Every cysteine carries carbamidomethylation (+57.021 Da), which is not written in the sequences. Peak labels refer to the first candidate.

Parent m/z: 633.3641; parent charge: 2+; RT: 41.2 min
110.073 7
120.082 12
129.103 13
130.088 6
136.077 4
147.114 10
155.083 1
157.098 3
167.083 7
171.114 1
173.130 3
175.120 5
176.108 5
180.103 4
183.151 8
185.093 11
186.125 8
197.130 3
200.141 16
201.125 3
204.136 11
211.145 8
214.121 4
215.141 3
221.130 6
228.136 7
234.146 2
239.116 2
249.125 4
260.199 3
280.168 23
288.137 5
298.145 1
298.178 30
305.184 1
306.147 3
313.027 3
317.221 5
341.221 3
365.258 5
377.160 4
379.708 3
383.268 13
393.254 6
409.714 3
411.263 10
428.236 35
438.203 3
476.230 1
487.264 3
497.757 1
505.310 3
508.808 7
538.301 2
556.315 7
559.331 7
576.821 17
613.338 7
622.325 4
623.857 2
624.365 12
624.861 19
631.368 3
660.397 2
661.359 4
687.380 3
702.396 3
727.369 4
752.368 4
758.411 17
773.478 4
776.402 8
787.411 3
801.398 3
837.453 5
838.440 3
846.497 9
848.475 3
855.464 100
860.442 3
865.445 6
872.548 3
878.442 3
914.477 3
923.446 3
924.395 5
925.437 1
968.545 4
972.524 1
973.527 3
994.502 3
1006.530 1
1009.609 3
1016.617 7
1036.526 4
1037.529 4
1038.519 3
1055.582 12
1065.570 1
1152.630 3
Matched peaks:
ion	m/z
y1-H2O	129.103
y1-NH3	130.088
y1	147.114
int GP	155.083
int LS-CO	173.130
a2	183.151
y2-H2O	186.125
int LS	201.125
y2	204.136
b2	211.145
b3-H2O	280.168
b3	298.178
y3	305.184
a4	383.268
b4-H2O	393.254
b4	411.263
y9^2+	428.236
y6-H2O	538.301
y6	556.315
y7	613.338
precursor-H2O^2+	624.365
precursor-H2O^2+ isotope	624.861
y9-H2O	837.453
y9-NH3	838.440
y9	855.464
y10	968.545
y11	1055.582
Suggested sequence: PLSLIQ[+0.9840]GPPGTGK
Probability: 90%
Lower-ranked matches: LPSLIQ[+0.9840]GPPGTGK, 10%
These differ by one swap of neighbours.
Calculated monoisotopic mass: 1264.7027 Da; Explained intensity: 53%; Cleavages seen: 8 of 12; Protein match: Regulator of nonsense transcripts 1 (UPF1, Q92900); Order not shown by the fragments: P1-L2, I5-Q6, P8-G10

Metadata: Taxonomy: Homo sapiens. Proteins were digested with trypsin. The peptide ions were fragmented by HCD.